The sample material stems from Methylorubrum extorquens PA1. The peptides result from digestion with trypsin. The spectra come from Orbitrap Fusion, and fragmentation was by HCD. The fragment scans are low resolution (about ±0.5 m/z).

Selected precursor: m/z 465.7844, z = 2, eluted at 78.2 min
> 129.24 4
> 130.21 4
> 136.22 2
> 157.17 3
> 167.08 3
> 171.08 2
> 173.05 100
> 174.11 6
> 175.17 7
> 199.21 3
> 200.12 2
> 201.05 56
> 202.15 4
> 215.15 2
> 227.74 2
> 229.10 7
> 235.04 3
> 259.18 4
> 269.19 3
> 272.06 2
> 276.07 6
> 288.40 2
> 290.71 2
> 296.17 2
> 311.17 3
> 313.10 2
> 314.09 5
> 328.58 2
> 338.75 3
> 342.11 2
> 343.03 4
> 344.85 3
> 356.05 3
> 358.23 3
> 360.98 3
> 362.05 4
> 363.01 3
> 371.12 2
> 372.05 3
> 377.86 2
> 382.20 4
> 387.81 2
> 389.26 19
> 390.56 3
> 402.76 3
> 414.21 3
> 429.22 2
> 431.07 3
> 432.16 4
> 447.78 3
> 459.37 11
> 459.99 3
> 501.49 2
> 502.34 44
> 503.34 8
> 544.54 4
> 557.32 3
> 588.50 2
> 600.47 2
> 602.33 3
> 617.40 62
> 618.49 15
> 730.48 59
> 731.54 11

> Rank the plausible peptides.
SLIDILTR, secure, 99%

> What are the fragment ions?
173.05,a2
617.40,y5
730.48,y6
201.05,b2
502.34,y4
389.26,y3
618.49,y5 M+1
731.54,y6 M+1
503.34,y4 M+1
175.17,y1
259.18,y2-NH3
429.22,b4
296.17,b3-H2O

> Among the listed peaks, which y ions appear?
y1, y3, y4, y5 and y6.

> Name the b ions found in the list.
b2 and b4.